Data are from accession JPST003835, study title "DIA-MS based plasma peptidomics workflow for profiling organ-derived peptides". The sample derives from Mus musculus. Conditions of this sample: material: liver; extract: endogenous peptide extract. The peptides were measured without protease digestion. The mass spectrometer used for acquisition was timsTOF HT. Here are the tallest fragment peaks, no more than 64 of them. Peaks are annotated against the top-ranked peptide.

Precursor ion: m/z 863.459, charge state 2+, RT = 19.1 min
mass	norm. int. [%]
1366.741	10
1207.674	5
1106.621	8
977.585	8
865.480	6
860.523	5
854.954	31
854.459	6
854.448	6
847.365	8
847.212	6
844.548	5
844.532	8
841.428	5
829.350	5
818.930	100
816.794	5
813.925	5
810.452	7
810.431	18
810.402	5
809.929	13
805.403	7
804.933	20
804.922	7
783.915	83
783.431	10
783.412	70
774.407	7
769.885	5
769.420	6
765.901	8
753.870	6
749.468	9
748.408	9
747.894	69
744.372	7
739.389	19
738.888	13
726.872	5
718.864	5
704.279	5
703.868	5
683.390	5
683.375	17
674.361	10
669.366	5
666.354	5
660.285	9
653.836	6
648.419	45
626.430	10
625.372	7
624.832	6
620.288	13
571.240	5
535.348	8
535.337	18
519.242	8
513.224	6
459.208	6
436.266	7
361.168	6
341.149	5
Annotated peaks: {"y4": 361.168, "y6 +GT": 519.242, "y7 +T": 620.288, "y16++": 813.925, "b4": 436.266, "b5 +V": 535.337, "b6 +L": 648.419, "b7 +T": 749.468, "b9 +ID": 977.585, "b10 +E": 1106.621, "b11 +T": 1207.674, "b13++ +GT": 683.375, "b14++ +E": 747.894, "b15++ +A": 783.412, "b16++ +A": 818.930, "y16-H2O++": 804.922, "y16-NH3++": 805.403, "b8-H2O": 844.548, "b13-H2O++": 674.361, "b14-H2O++": 738.888, "b14-NH3++": 739.389, "b15-H2O++": 774.407, "b16-H2O++": 809.929, "precursor-H2O++": 854.448, "TIDE internal": 459.208, "b15++ iso1": 783.915, "b16-H2O++ iso1": 810.431}
Rank 1: VHKAVLTIDETGTEAAA (prob. 99%)
PTMs: none
Chemical formula: C74H124N20O27
Calculated monoisotopic mass: 1724.8945 Da
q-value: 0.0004
Order not shown by the fragments: H2-A4, I8-D9, G12-T13